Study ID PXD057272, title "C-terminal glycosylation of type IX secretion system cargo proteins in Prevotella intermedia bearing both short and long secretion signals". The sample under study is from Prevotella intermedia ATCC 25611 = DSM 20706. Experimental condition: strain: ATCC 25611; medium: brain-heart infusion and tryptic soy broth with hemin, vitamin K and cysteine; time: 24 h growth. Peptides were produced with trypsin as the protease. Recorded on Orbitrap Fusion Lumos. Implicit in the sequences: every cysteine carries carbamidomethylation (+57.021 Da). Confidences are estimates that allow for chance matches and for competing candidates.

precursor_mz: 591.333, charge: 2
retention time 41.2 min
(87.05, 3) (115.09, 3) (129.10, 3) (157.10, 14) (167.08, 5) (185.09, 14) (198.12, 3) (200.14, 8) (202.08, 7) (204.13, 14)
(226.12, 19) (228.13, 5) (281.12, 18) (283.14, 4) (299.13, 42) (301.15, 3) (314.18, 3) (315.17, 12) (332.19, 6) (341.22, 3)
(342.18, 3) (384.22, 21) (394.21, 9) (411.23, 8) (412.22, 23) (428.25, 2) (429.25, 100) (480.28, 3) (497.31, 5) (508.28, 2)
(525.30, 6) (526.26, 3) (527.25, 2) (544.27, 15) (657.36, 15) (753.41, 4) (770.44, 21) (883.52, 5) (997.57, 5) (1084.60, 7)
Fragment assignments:
204.13,y2
332.19,y3
429.25,y4
544.27,y5
657.36,y6
770.44,y7
883.52,y8
997.57,y9
1084.60,y10
185.09,b2
299.13,b3
412.22,b4
525.30,b5
753.41,b7
129.10,y1-H2O
314.18,y3-H2O
315.17,y3-NH3
411.23,y4-H2O
526.26,y5-H2O
527.25,y5-NH3
167.08,b2-H2O
281.12,b3-H2O
394.21,b4-H2O
508.28,b5-NH3
157.10,a2
384.22,a4
497.31,a5
198.12,int. PQ-CO
200.14,int. NI-CO
202.08,int. SN
226.12,int. PQ
228.13,int. NI
283.14,int. PQG
341.22,int. NIL
428.25,int. SNIL
87.05,Imm-N
Best candidate: PSNILLDPQGK (prob. 90%)
Formula: C52H88N14O17; Calculated monoisotopic mass: 1180.6452 Da; Explained intensity: 97%; Backbone bonds with an ion: 9 of 10; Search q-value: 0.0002; Cleavage: one end was not made by the enzyme; Order taken from the database: G10-K11